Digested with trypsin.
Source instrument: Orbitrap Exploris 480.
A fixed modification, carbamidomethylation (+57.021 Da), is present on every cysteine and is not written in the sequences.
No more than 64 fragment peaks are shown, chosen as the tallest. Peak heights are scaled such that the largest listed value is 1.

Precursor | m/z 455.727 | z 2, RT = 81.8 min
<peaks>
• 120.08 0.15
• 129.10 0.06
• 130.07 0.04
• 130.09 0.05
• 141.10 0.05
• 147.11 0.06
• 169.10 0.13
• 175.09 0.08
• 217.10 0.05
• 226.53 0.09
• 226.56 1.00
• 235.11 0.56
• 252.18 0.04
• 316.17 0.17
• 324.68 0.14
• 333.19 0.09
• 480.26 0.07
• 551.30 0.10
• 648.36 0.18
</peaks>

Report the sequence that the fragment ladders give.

The 2+ precursor ion, m/z 455.727, has neutral mass 909.439 Da.

y series, read from the C-terminus, beginning at water plus a proton (19.018):
y1 147.11: +128.09 = K
y2 333.19: +186.08 = W
y3 480.26: +147.07 = F
y4 551.30: +71.04 = A
y5 648.36: +97.06 = P
Difference between MH+ and the last y ion: 262.09 = a gap that fits D + F, or M + M (order open)

Combined: [gap 262.09]PAFWK. These steps give only the mass of each gap.

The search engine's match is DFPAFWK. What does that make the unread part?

DF accounts for the 262.09 gap (calc. 262.095).
Total: 909.438 Da calculated, 909.439 Da from the precursor.

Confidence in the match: 0.99
Peaks accounted for: immonium F 120.08, y1-H2O 129.10, y1-NH3 130.09, int PA-CO 141.10, y1 147.11, int PA 169.10, a2 235.11, y2-NH3 316.17, y5^2+ 324.68, y2 333.19, y3 480.26, y4 551.30, y5 648.36